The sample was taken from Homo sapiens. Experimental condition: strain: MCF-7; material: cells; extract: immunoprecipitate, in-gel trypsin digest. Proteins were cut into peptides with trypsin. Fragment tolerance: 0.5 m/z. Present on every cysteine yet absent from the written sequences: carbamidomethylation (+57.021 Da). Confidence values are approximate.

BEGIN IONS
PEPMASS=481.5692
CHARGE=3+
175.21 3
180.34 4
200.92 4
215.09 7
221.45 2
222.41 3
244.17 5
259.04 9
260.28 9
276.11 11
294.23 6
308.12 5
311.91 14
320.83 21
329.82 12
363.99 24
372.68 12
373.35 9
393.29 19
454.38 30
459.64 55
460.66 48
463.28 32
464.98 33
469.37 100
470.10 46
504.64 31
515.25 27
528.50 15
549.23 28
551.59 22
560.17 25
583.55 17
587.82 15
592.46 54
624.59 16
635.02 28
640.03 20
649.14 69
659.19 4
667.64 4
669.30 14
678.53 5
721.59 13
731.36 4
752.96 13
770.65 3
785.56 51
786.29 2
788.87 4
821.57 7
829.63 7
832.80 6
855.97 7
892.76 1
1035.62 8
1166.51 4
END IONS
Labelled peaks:
y4 551.59
y6 785.56
y6++ 393.29
y7++ 464.98
y11++ 678.53
b2 244.17
b5 515.25
b6++ 329.82
b7++ 373.35
b9++ 528.50
b10++ 592.46
b11++ 649.14
b6-H2O++ 320.83
b10-NH3 1166.51
b10-H2O++ 583.55
b11-H2O++ 640.03
Peptide matches:
- SRAEAE(+14.02)SM(+15.99)YQIK 0.90
Intensity explained: 37%; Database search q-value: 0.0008; Measured neutral mass: 1441.686 Da